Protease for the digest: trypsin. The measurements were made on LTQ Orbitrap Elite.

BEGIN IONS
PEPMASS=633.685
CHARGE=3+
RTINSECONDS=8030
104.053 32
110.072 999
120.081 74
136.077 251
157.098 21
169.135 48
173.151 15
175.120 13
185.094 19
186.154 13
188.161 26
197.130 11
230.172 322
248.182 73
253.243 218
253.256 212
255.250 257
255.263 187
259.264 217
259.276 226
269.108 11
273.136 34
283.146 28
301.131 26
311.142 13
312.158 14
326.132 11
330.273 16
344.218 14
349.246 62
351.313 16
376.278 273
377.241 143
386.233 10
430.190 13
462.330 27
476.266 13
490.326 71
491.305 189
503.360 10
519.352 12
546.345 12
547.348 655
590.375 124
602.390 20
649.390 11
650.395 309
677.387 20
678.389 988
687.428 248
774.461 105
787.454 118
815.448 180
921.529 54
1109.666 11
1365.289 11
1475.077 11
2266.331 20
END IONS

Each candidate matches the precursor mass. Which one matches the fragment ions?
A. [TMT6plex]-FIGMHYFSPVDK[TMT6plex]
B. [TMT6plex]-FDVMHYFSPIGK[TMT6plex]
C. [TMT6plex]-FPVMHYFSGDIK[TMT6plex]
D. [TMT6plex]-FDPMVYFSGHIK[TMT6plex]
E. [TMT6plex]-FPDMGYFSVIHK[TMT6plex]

A = [TMT6plex]-FIGMHYFSPVDK[TMT6plex]. b and y ions matched to peaks: 12 for A, 2 for B, 2 for C, 2 for D and 2 for E.

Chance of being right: 0.99
What each peak is:
104.053 immonium M
110.072 immonium H
120.081 immonium F
136.077 immonium Y
157.098 int SP-CO
169.135 int PV-CO
185.094 int SP
197.130 int PV
230.172 whole tag
269.108 int MH
273.136 int HY-CO
283.146 int YF-CO
301.131 int HY
311.142 int YF
312.158 int PVD
326.132 int GMH
344.218 y4^2
349.246 a1
376.278 y1
377.241 b1
462.330 a2
490.326 b2
491.305 y2
519.352 a3
547.348 b3
590.375 y3
650.395 a4
678.389 b4
687.428 y4
774.461 y5
787.454 a5
815.448 b5
921.529 y6